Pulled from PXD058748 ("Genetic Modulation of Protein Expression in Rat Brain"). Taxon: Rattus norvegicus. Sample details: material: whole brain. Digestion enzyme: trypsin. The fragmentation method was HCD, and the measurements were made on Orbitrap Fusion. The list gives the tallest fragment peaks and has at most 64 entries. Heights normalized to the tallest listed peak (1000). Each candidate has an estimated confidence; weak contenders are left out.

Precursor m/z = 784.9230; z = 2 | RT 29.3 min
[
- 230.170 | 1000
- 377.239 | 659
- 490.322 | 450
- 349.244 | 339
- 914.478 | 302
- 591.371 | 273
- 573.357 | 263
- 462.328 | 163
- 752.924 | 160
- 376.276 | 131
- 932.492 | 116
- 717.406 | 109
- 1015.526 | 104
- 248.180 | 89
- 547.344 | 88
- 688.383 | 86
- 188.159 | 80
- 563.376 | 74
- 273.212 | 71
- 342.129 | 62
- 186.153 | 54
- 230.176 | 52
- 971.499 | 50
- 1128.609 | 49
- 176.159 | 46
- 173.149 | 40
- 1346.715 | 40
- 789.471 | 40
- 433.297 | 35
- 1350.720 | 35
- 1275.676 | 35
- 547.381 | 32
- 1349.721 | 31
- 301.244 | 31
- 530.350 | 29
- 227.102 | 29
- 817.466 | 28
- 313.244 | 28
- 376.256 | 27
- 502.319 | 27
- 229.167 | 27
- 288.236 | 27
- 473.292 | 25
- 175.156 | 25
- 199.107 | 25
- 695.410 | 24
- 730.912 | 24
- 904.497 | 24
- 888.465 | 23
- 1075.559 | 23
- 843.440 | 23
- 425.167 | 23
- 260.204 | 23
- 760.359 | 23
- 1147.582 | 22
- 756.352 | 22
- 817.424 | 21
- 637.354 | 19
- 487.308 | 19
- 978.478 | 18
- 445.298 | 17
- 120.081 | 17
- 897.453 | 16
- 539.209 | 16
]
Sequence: (tmt)-FITPEDM(ox)NK(tmt) [0.99]
Mass error: -0.5 ppm; Share of listed intensity explained: 76%; Bonds covered: 6 of 8; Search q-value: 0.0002; Source protein: Heat shock 70 kDa protein 4L (Hspa4l, F7F2F3); Measured neutral mass: 1567.831 Da
Peak labels:
120.081 → imm F
199.107 → TP internal
227.102 → PE internal
230.170 → tag ion
342.129 → PED internal
349.244 → a1
376.276 → y1
377.239 → b1
462.328 → a2
473.292 → y2-NH3
490.322 → b2
563.376 → a3
573.357 → b3-H2O
591.371 → b3
637.354 → y3
688.383 → y4-CH4SO
752.924 → precursor-CH4SO²⁺
789.471 → a5
817.424 → y5-CH4SO
817.466 → b5
904.497 → a6
914.478 → b6-H2O
932.492 → b6
978.478 → y6
1015.526 → y7-CH4SO
1128.609 → y8-CH4SO